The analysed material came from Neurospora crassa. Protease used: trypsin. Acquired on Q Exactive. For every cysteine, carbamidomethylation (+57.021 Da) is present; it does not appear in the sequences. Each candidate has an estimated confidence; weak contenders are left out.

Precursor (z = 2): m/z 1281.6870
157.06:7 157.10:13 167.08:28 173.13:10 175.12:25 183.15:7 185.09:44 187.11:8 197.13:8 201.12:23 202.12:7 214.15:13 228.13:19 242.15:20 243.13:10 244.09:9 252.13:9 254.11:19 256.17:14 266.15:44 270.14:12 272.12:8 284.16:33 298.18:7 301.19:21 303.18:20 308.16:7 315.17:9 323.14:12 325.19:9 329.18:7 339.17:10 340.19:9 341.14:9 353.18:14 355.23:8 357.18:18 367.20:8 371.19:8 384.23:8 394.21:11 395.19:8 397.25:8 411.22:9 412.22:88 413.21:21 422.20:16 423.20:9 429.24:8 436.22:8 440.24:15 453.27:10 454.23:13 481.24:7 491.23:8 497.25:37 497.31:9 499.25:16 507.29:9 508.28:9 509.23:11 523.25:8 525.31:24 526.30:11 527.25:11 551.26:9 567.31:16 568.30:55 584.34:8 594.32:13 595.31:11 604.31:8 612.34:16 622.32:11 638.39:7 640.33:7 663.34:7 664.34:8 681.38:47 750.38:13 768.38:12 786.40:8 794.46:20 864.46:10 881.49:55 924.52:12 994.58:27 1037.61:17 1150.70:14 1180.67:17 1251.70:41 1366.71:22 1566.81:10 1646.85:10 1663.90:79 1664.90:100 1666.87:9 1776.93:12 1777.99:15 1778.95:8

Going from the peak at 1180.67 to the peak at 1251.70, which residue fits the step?
Here the gap is 71.03, a match for alanine (A) with its residue mass of 71.04.

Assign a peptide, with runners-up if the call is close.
{"LSSSPSVQLPSLDAWLSLLAGHQR": "almost certain"}

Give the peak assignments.
175.12 [y1 +R] | 303.18 [y2 +Q] | 440.24 [y3 +H] | 497.25 [y4 +G] | 568.30 [y5 +A] | 681.38 [y6 +L] | 794.46 [y7 +L] | 881.49 [y8 +S] | 994.58 [y9 +L] | 1180.67 [y10 +W] | 1251.70 [y11 +A] | 1366.71 [y12 +D] | 1566.81 [y14 +SL] | 1663.90 [y15 +P] | 201.12 [b2 +LS] | 786.40 [b8] | 551.26 [y5-NH3] | 664.34 [y6-NH3] | 864.46 [y8-NH3] | 1646.85 [y15-NH3] | 270.14 [b3-H2O] | 357.18 [b4-H2O] | 454.23 [b5-H2O] | 640.33 [b7-H2O] | 768.38 [b8-H2O] | 173.13 [a2] | 242.15 [internal LAG] | 254.11 [internal SSP-H2O] | 266.15 [internal PSV-H2O] | 272.12 [internal SSP] | 284.16 [internal PSV] | 298.18 [internal LPS] | 315.17 [internal SVQ] | 355.23 [internal LLAG] | 371.19 [internal SPSV] | 412.22 [internal PSVQ] | 525.31 [internal PSVQL] | 1664.90 [y15 iso1]

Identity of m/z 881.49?
That peak, m/z 881.49, is y8: the last 8 residues (SLLAGHQR), charge 1+.

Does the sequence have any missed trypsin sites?
Missed cleavages: none.